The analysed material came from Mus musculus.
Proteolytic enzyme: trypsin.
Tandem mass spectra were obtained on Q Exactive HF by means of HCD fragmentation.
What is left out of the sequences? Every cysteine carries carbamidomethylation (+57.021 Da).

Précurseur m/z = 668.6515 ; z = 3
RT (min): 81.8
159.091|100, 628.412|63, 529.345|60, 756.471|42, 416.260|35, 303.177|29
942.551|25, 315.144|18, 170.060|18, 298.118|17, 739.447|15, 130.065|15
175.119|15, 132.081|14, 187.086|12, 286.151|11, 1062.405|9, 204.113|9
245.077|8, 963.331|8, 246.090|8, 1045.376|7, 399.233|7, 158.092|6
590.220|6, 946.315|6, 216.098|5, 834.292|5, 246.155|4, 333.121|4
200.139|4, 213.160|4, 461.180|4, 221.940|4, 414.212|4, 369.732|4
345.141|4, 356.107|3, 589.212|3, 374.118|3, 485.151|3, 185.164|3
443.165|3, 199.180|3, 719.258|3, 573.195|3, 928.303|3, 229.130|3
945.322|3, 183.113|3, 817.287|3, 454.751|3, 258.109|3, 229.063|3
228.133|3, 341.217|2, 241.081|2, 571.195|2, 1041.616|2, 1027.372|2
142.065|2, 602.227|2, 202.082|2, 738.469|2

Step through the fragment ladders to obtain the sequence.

Precursor neutral mass is 2002.933 Da (m/z 668.6515, charge state 3+).

y series, reading in from the C-terminus, initial value water plus a proton (19.018):
y1 175.119: +156.101 = R
y2 246.155: +71.036 = A
y3 303.177: +57.022 = G
y4 416.260: +113.083 = L/I
y5 529.345: +113.085 = L/I
y6 628.412: +99.067 = V
y7 756.471: +128.059 = Q
y8 942.551: +186.080 = W
y9 1041.616: +99.065 = V
How far from the last y ion to MH+? 962.32 = an unresolved gap

Stepping through the b ions from the N-terminus, beginning from a proton (1.007):
b2 246.090: +245.083 = perhaps M + N (order unknown)
b3 333.121: +87.031 = S
b4 461.180: +128.059 = Q
b5 590.220: +129.040 = E
b6 719.258: +129.038 = E
b7 834.292: +115.034 = D
b8 963.331: +129.039 = E
b9 1062.405: +99.074 = V

Together the steps give [245.083 Da]SQEEDEVWQVLLGAR, with each open stretch written as its mass. Read L as L or I.

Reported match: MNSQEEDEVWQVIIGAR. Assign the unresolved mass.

The gap of 245.083 is MN, calculated 245.083.
Whole peptide: calculated 2002.942 Da, measured 2002.933.

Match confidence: 0.99
Fragment matches: 158.092 y1-NH3; 159.091 imm W; 175.119 y1; 185.164 internal VI-CO; 200.139 internal QV-CO; 202.082 internal NS; 213.160 internal VI; 216.098 internal SQ; 228.133 internal QV; 229.063 b2-NH3; 229.130 y2-NH3; 245.077 internal ED; 246.090 b2; 246.155 y2; 258.109 internal QE; 286.151 y3-NH3; 303.177 y3; 315.144 internal WQ; 333.121 b3; 341.217 internal QVI; 345.141 internal SQE; 356.107 internal EED-H2O; 374.118 internal EED; 399.233 y4-NH3; 414.212 internal VWQ; 416.260 y4; 443.165 b4-H2O; 461.180 b4; 529.345 y5; 573.195 b5-NH3; 590.220 b5; 628.412 y6; 719.258 b6; 739.447 y7-NH3; 756.471 y7; 834.292 b7; 942.551 y8; 945.322 b8-H2O; 946.315 b8-NH3; 963.331 b8; 1041.616 y9; 1045.376 b9-NH3; 1062.405 b9